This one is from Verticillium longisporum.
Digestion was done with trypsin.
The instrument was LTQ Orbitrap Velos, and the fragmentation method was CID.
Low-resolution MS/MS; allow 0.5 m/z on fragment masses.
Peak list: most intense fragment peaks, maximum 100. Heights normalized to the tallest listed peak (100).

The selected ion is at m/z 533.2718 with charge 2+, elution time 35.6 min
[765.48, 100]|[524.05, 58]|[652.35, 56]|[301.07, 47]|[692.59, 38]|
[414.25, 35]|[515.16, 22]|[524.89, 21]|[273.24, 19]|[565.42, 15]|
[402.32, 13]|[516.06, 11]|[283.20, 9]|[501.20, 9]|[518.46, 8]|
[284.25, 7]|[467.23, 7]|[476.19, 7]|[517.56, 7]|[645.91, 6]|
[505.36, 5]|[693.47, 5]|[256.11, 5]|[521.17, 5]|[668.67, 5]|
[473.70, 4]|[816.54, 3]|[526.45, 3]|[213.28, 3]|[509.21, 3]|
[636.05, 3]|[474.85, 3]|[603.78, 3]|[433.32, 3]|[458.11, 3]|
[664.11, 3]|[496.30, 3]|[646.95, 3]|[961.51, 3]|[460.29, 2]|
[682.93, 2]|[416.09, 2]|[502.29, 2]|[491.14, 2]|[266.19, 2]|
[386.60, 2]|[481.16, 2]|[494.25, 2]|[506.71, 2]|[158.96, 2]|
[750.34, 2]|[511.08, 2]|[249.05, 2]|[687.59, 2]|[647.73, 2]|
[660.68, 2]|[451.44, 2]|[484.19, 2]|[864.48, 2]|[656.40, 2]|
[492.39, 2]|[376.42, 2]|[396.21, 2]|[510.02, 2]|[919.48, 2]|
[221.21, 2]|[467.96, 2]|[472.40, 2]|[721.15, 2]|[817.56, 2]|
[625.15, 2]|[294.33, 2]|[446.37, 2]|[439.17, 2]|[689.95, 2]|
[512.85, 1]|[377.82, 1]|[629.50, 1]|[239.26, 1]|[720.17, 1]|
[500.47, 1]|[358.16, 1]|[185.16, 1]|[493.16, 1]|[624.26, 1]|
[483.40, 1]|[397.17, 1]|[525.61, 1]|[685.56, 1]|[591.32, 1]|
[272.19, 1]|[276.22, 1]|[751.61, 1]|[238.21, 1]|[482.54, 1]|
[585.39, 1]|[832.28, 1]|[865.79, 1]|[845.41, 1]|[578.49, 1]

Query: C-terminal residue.
Lysine, K.

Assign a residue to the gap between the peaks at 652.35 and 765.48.
It works out to 113.13, which fits leucine or isoleucine (L/I) (residue mass 113.08).

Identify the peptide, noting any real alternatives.
NWLSYPASK
Assignment confidence: very high, 99%
Other contenders: none in contention

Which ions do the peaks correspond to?
y7 765.48 | p-H2O++ 524.05 | y6 652.35 | b2 301.07 | b3 414.25 | a2 273.24 | y5 565.42 | y4 402.32 | b2-H2O or y5++ 283.20 | b4 501.20 | b4 isotope 502.29

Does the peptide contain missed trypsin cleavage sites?
Count: 0.

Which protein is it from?
chitinase (HYQ45_004780, A0A8I2ZS92), residues 465 to 473 (shared; other genes: 4).